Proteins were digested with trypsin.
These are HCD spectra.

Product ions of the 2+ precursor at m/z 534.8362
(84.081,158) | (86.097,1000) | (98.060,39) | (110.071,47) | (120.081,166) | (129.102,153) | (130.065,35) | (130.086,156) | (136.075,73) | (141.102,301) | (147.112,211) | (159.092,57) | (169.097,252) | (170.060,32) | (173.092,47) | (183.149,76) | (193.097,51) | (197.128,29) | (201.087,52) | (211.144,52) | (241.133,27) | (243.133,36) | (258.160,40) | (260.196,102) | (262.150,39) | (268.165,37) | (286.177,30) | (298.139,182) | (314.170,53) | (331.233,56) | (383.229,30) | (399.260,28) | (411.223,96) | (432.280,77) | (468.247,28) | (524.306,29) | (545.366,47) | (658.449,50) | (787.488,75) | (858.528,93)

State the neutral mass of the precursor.
A neutral mass of 1067.658 Da follows from (m/z − 1.00728) × 2.

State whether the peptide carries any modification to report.
No, there is none to report.

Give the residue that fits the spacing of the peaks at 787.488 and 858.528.
A difference of 71.040 is observed; it matches alanine (A), residue mass 71.037.

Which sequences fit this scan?
IPAELLTALK
Confidence: 99%

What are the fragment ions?
  86.097 imm(L/I)
  141.102 internal PA-CO
  169.097 internal PA
  147.112 y1
  298.139 internal PAE
  84.081 imm(K-NH3)
  130.086 y1-NH3
  129.102 y1-H2O
  260.196 y2
  411.223 b4
  858.528 y8
  432.280 y4
  183.149 a2
  787.488 y7
  331.233 y3
  314.170 internal AEL
  211.144 b2
  201.087 internal AE
  658.449 y6
  173.092 internal TA
  545.366 y5
  268.165 internal LTA-H2O
  243.133 internal EL
  286.177 internal LTA
  383.229 a4
  524.306 b5
  399.260 internal LLTA